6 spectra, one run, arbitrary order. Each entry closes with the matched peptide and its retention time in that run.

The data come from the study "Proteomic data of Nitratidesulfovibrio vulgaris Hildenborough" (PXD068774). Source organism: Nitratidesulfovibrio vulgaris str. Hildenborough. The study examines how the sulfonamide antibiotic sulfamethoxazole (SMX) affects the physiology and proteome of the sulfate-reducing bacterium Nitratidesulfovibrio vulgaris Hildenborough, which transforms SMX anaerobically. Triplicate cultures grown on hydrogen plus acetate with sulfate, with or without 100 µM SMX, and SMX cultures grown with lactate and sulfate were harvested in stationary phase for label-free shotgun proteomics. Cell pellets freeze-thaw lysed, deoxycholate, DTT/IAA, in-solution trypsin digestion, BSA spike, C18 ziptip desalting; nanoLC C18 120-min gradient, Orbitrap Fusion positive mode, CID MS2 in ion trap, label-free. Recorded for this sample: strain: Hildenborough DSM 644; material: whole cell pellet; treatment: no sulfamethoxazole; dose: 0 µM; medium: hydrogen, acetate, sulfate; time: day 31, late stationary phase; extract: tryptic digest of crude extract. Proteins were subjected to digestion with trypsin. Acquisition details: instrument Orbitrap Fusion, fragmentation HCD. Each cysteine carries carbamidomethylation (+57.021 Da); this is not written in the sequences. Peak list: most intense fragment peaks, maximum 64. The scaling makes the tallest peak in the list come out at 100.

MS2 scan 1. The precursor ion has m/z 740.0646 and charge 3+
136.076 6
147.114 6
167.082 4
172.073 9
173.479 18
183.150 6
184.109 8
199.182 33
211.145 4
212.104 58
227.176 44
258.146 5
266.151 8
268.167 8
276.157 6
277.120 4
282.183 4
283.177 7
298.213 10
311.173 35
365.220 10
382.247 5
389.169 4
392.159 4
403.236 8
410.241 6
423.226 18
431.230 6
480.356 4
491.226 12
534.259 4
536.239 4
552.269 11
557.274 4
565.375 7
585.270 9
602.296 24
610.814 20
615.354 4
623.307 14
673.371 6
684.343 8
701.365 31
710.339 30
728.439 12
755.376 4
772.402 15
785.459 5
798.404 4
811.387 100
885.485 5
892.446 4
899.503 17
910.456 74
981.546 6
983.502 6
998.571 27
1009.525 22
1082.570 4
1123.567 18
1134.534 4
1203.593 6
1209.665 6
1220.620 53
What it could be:
#1 LLAPLGYGNVPNVVTSAEFEK 0.99
Peaks accounted for:
136.076  immonium Y
147.114  y1
172.073  GN internal
183.150  PL-CO internal
184.109  PN-CO internal
199.182  a2
211.145  PL internal
212.104  PN internal
227.176  b2
258.146  y2-H2O
268.167  PLG internal
276.157  y2
277.120  EF internal
282.183  LAP internal
298.213  b3
311.173  NVP internal
389.169  TSAE internal
392.159  GYGN internal
410.241  VPNV internal
423.226  y3
431.230  PLGY internal
534.259  y4-H2O
552.269  y4
565.375  b6
602.296  y11-NH3(2+)
610.814  y11(2+)
623.307  y5
710.339  y6
728.439  b7
785.459  b8
811.387  y7
892.446  y8-H2O
899.503  b9
910.456  y8
981.546  b10-NH3
998.571  b10
1009.525  y9
1123.567  y10
1203.593  y11-NH3
1209.665  b12
1220.620  y11
RT (min): 98.7

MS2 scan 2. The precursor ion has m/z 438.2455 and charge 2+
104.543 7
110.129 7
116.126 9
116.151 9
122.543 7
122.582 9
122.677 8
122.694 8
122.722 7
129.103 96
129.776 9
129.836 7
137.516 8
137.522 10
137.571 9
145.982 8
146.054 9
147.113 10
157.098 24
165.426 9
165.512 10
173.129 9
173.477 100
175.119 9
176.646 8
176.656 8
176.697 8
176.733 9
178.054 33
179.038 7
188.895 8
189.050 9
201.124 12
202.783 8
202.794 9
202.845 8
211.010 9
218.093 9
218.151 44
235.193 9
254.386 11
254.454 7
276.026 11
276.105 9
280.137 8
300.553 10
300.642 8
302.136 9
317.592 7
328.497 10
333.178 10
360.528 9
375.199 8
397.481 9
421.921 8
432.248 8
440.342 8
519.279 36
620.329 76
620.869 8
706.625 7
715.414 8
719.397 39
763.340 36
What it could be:
#1 GVVTSVDAK 0.99
Peaks accounted for:
129.103  a2
147.113  y1
157.098  b2
201.124  y2-NH3
218.151  y2
302.136  SVD internal
333.178  y3
432.248  y4
519.279  y5
620.329  y6
719.397  y7
RT (min): 20.8

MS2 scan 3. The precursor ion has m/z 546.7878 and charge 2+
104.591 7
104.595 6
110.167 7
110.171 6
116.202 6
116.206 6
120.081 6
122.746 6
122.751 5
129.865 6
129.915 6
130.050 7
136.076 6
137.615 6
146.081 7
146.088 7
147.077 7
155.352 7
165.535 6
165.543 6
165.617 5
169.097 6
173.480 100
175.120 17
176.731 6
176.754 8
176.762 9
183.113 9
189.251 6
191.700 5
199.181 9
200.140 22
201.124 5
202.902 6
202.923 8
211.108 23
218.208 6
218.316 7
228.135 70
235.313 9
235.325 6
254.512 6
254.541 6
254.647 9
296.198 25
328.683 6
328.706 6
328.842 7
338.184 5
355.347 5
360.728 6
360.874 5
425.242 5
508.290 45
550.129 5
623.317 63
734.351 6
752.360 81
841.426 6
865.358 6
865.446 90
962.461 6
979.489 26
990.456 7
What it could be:
#1 LNIEDGLYR 0.99
Peaks accounted for:
136.076  immonium Y
175.120  y1
200.140  a2
211.108  b2-NH3
228.135  b2
254.647  y4(2+)
338.184  y2
508.290  y4
623.317  y5
734.351  y6-H2O
752.360  y6
865.446  y7
962.461  y8-NH3
979.489  y8
RT (min): 53.0

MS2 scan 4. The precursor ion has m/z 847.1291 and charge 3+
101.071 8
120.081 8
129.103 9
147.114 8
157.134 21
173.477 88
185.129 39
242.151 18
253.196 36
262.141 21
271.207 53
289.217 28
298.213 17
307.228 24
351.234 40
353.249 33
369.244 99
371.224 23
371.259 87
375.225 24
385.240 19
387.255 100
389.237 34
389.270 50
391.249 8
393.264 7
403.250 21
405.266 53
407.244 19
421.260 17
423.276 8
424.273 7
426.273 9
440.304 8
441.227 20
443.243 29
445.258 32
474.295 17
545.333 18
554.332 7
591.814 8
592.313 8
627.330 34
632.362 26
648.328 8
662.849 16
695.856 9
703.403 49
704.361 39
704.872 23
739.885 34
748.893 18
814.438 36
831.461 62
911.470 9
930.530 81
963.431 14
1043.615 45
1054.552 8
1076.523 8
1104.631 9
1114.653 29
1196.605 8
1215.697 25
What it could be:
#1 IALQQQDKEQAATALVQASAVLDK 0.99
Peaks accounted for:
101.071  immonium Q
129.103  y1-H2O
147.114  y1
157.134  a2
185.129  b2
262.141  y2
298.213  b3
375.225  y3
426.273  b4
474.295  y4
545.333  y5
554.332  b5
591.814  b10(2+)
592.313  b10(2+) iso1
627.330  b11(2+)
632.362  y6
662.849  b12(2+)
703.403  y7
739.885  b14-H2O(2+)
748.893  b14(2+)
814.438  y8-NH3
831.461  y8
930.530  y9
1043.615  y10
1054.552  b9
1114.653  y11
1215.697  y12
RT (min): 115.8

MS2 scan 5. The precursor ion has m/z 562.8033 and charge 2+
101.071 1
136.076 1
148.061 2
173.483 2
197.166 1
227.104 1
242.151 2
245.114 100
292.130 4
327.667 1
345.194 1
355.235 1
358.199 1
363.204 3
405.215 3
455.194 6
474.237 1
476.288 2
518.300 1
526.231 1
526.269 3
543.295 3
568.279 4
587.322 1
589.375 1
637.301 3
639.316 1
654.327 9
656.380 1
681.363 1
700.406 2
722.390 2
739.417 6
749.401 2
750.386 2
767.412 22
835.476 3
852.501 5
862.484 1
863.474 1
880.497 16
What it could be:
#1 KAYYQIIPE 0.99
Peaks accounted for:
101.071  immonium Q
136.076  immonium Y
148.061  y1
227.104  y2-H2O
242.151  QI internal
245.114  y2
292.130  YQ internal
327.667  b5(2+)
345.194  b3-H2O
355.235  QII internal
358.199  y3
363.204  b3
405.215  YQI internal
455.194  YYQ internal
518.300  YQII internal
526.231  AYYQ internal
526.269  b4
568.279  YYQI internal
637.301  b5-NH3
654.327  b5
739.417  a6
749.401  b6-H2O
750.386  b6-NH3
767.412  b6
852.501  a7
862.484  b7-H2O
863.474  b7-NH3
880.497  b7
RT (min): 67.3

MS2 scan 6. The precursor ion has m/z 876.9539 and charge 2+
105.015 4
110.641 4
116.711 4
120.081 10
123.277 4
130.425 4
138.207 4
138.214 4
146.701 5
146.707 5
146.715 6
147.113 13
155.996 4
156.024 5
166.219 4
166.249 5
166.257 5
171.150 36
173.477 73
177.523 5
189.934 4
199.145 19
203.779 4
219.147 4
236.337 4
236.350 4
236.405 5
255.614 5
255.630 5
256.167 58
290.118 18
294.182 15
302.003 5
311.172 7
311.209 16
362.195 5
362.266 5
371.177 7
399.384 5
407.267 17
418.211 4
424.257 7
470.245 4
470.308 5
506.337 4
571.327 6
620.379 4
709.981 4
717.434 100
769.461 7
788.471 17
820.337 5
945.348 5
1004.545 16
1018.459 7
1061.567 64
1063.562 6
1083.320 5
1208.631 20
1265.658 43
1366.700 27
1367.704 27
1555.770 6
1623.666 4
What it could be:
#1 VVGMTGFGESAPGGVLFK 0.99
Peaks accounted for:
120.081  immonium F
147.113  y1
171.150  a2
199.145  b2
256.167  b3
290.118  GMT internal
294.182  y2
311.172  PGGV internal
407.267  y3
424.257  PGGVL internal
470.245  b5-H2O
506.337  y4
571.327  PGGVLF internal
620.379  y6
717.434  y7
788.471  y8
1004.545  y10
1061.567  y11
1208.631  y12
1265.658  y13
1366.700  y14
1367.704  y14 iso1
RT (min): 103.0